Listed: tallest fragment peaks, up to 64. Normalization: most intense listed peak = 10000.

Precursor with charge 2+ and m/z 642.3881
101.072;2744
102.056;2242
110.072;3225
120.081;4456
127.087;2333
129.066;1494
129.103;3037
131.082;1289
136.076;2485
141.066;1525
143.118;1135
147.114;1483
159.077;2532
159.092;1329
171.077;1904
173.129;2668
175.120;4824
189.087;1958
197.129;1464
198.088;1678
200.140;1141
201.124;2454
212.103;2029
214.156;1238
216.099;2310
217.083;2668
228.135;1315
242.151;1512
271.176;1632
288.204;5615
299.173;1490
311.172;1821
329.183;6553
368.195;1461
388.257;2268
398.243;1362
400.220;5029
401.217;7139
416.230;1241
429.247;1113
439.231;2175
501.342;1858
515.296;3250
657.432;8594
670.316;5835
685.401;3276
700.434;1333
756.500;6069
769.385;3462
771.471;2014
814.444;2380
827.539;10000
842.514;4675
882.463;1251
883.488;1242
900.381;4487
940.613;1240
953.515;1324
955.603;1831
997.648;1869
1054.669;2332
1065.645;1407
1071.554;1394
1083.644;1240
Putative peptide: ASAGGLAVGVLGALK (98%)
Elemental formula: C57H102N16O17; Theoretical neutral mass: 1282.7609 Da; Matched intensity: 32%; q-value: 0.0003; Order taken from the database: A1-S2, G5-L6, G9-V10, G12-L14
Fragment annotation: 147.114 is y1, 388.257 is y4, 501.342 is y5, 657.432 is y7, 756.500 is y8, 827.539 is y9, 997.648 is y11, 1054.669 is y12, 159.077 is b2, 129.103 is y1-H2O, 141.066 is b2-H2O, 212.103 is b3-H2O, 439.231 is b6-H2O, 131.082 is a2, 198.088 is internal SAG-H2O, 216.099 is internal SAG, 228.135 is internal GGL, 242.151 is internal GLA, 299.173 is internal AGGL

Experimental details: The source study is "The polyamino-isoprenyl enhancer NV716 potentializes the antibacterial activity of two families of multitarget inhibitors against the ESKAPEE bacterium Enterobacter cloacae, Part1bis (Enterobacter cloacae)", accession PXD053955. Sample organism: Enterobacter cloacae. Sample conditions: strain: ATCC 23355; material: cell lysate; extract: streptavidin enrichment of click-labelled proteins. Digest: trypsin. Instrument used: Q Exactive Plus. These are deconvoluted peaks, so an ion of higher charge, the precursor included, can appear at its 1+ m/z.